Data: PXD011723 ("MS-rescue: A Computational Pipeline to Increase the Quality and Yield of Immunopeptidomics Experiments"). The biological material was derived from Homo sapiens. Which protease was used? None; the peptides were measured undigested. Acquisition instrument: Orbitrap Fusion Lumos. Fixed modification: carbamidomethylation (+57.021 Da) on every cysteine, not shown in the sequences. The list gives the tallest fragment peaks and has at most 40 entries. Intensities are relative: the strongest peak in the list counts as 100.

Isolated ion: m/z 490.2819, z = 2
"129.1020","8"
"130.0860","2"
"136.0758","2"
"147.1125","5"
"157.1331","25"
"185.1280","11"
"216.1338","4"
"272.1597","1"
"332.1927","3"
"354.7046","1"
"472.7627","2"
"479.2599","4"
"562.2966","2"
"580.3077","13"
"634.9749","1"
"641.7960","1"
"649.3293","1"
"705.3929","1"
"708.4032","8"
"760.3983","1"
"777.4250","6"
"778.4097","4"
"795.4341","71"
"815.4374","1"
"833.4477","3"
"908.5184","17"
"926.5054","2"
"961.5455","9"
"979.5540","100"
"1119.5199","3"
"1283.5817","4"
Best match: ALSKTFGQK
Conf.: 99%
Mods: none
Molecular formula: C44H74N12O13
Calculated mass: 978.5498 Da
Explained intensity: 92%
Backbone bonds with an ion: 8 of 8
Protein: SWI/SNF-related matrix-associated actin-dependent regulator of chromatin subfamily B member 1 (SMARCB1, Q12824)
Peak annotations:
129.1020: y1-H2O
130.0860: y1-NH3
147.1125: y1
157.1331: a2
185.1280: b2
216.1338: int(SK)
272.1597: b3
332.1927: y3
354.7046: y6++
479.2599: y4
562.2966: y5-H2O
580.3077: y5
705.3929: b7
708.4032: y6
777.4250: y7-H2O
778.4097: y7-NH3
795.4341: y7
815.4374: b8-H2O
833.4477: b8
908.5184: y8
979.5540: p